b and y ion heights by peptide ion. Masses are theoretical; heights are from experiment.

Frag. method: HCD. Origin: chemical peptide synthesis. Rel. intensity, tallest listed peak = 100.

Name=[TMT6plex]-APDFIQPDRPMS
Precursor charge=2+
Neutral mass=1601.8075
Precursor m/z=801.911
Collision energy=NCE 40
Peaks
237.090(5.0) <y_2>
301.207(100.0) <b_1>
334.143(27.0) <y_3>
472.237(7.0) <y_8^2>
490.244(85.0) <y_4>
513.287(95.0) <b_3>
635.343(8.0) <b_9^2>
660.355(58.0) <b_4>
702.324(32.0) <y_6>
773.440(37.0) <b_5>
830.383(12.0) <y_7>
901.498(29.0) <b_6>
943.467(9.0) <y_8>
1090.535(52.0) <y_9>
1113.578(7.0) <b_8>
1205.562(6.0) <y_10>
1302.615(40.0) <y_11>

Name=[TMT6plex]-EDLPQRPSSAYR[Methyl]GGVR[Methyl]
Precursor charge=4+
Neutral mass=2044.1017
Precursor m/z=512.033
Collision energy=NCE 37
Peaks
189.135(12.0) <y_1>
345.224(2.0) <y_3>
359.213(4.0) <b_1>
359.865(2.0) <y_10^3>
402.246(19.0) <y_4>
403.735(1.0) <y_7^2>
411.899(1.0) <y_11^3>
447.251(2.0) <y_8^2>
474.240(69.0) <b_2>
484.772(8.0) <b_6^2>
486.936(7.0) <y_13^3>
490.767(7.0) <y_9^2>
524.630(100.0) <y_14^3>
533.298(10.0) <b_7^2>
539.294(55.0) <y_10^2>
548.628(2.0) <b_12^3>
562.973(6.0) <y_15^3>
567.635(1.0) <b_13^3>
586.643(3.0) <b_14^3>
587.324(30.0) <b_3>
619.665(5.0) <b_15^3>
620.330(7.0) <b_9^2>
655.849(12.0) <b_10^2>
684.377(1.0) <b_4>
737.380(5.0) <b_11^2>
812.435(2.0) <b_5>
822.439(1.0) <b_12^2>

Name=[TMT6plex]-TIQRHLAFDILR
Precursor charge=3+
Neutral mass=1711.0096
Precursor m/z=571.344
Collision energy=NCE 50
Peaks
175.119(100.0) <y_1>
288.203(10.8) <y_2>
331.218(48.2) <b_1>
364.734(12.0) <b_4^2>
401.287(41.0) <y_3>
424.255(1.2) <y_7^2>
433.264(13.3) <b_5^2>
444.302(33.7) <b_2>
489.806(7.2) <b_6^2>
516.314(6.0) <y_4>
525.325(8.4) <b_7^2>
572.361(21.7) <b_3>
598.859(3.6) <b_8^2>
656.372(9.6) <b_9^2>
663.382(7.2) <y_5>
728.462(3.6) <b_4>
734.420(15.7) <y_6>
847.504(13.3) <y_7>
865.521(2.4) <b_5>
984.562(6.0) <y_8>

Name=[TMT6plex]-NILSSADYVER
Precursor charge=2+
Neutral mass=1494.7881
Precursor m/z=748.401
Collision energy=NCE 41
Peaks
175.119(90.0) <y_1>
304.162(10.0) <y_2>
344.213(100.0) <b_1>
403.230(7.0) <y_3>
457.297(52.0) <b_2>
566.293(98.0) <y_4>
570.381(36.0) <b_3>
657.413(20.0) <b_4>
681.320(4.0) <y_5>
744.445(13.0) <b_5>
752.357(5.0) <y_6>
815.482(6.0) <b_6>
839.389(7.0) <y_7>
926.421(14.0) <y_8>
930.509(69.0) <b_7>
1039.505(15.0) <y_9>
1093.573(7.0) <b_8>
1152.589(8.0) <y_10>

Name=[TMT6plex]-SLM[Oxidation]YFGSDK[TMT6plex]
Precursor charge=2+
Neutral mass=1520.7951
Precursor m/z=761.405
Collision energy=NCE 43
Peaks
317.202(100.0) <b_1>
376.276(100.0) <y_1>
430.286(65.0) <b_2>
491.303(18.0) <y_2>
577.322(7.0) <b_3>
578.335(15.0) <y_3>
635.356(32.0) <y_4>
740.385(3.0) <b_4>
782.425(22.0) <y_5>
945.488(12.0) <y_6>

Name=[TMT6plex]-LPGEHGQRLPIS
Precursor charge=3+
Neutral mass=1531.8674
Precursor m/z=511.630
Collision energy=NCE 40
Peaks
106.050(6.8) <y_1>
110.071(100.0) <immonium H>
219.134(1.4) <y_2>
316.187(8.2) <y_3>
343.254(76.7) <b_1>
382.219(24.7) <b_5^2>
410.729(9.6) <b_6^2>
440.307(2.7) <b_2>
454.259(8.2) <y_8^2>
474.759(8.2) <b_7^2>
497.328(24.7) <b_3>
552.809(43.8) <b_8^2>
585.372(2.7) <y_5>
609.351(13.7) <b_9^2>
626.371(49.3) <b_4>
657.878(1.4) <b_10^2>
713.430(4.1) <y_6>
714.420(2.7) <b_11^2>
770.452(28.8) <y_7>
907.511(2.7) <y_8>

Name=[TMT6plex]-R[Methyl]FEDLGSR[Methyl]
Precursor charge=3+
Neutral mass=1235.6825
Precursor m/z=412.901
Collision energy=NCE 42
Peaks
189.135(79.0) <y_1>
200.647(19.0) <b_1^2>
274.181(2.0) <b_2^2>
276.167(14.0) <y_2>
333.188(87.0) <y_3>
338.703(24.0) <b_3^2>
396.216(100.0) <b_4^2>
400.287(1.0) <b_1>
446.272(73.0) <y_4>
452.758(4.0) <b_5^2>
481.269(7.0) <b_6^2>
524.785(1.0) <b_7^2>
561.299(24.0) <y_5>
676.398(2.0) <b_3>
690.342(10.0) <y_6>
791.425(5.0) <b_4>
837.410(11.0) <y_7>

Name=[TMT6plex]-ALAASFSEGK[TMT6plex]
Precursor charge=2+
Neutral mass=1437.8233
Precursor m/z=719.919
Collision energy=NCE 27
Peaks
301.207(89.0) <b_1>
376.276(17.0) <y_1>
414.291(97.0) <b_2>
433.297(89.0) <y_2>
485.328(100.0) <b_3>
556.366(76.0) <b_4>
562.340(25.0) <y_3>
569.819(3.0) <y_9^2>
643.398(46.0) <b_5>
649.372(57.0) <y_4>
790.466(29.0) <b_6>
796.440(43.0) <y_5>
877.498(22.0) <b_7>
883.472(80.0) <y_6>
954.509(89.0) <y_7>
1006.541(46.0) <b_8>
1025.547(89.0) <y_8>
1063.562(10.0) <b_9>
1138.631(61.0) <y_9>

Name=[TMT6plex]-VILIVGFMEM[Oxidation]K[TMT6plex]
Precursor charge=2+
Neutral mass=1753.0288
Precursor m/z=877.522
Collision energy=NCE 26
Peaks
329.239(62.0) <b_1>
376.276(36.0) <y_1>
442.323(68.0) <b_2>
555.407(75.0) <b_3>
652.354(12.0) <y_3>
668.491(100.0) <b_4>
767.559(89.0) <b_5>
783.394(16.0) <y_4>
824.581(33.0) <b_6>
930.463(21.0) <y_5>
971.649(26.0) <b_7>
987.484(95.0) <y_6>
1086.552(75.0) <y_7>
1199.637(40.0) <y_8>
1231.732(17.0) <b_9>
1312.721(41.0) <y_9>
1425.805(38.0) <y_10>

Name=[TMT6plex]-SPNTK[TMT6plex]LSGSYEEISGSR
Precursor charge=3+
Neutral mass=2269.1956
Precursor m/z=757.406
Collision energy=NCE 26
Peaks
175.119(44.0) <y_1>
262.151(4.0) <y_2>
317.202(100.0) <b_1>
319.172(10.0) <y_3>
406.204(23.0) <y_4>
493.805(43.0) <b_5^2>
519.289(45.0) <y_5>
528.298(11.0) <b_3>
550.347(31.0) <b_6^2>
593.863(18.0) <b_7^2>
622.374(13.0) <b_8^2>
629.346(8.0) <b_4>
648.331(35.0) <y_6>
665.890(23.0) <b_9^2>
747.422(27.0) <b_10^2>
777.374(12.0) <y_7>
811.943(43.0) <b_11^2>
821.436(12.0) <y_13^2>
871.960(7.0) <y_14^2>
876.464(66.0) <b_12^2>
928.981(8.0) <y_15^2>
933.006(12.0) <b_13^2>
940.437(13.0) <y_8>
976.522(6.0) <b_14^2>
977.508(82.0) <y_16^2>
1027.469(13.0) <y_9>
1048.549(32.0) <b_16^2>
1084.491(30.0) <y_10>
1171.523(52.0) <y_11>
1284.607(32.0) <y_12>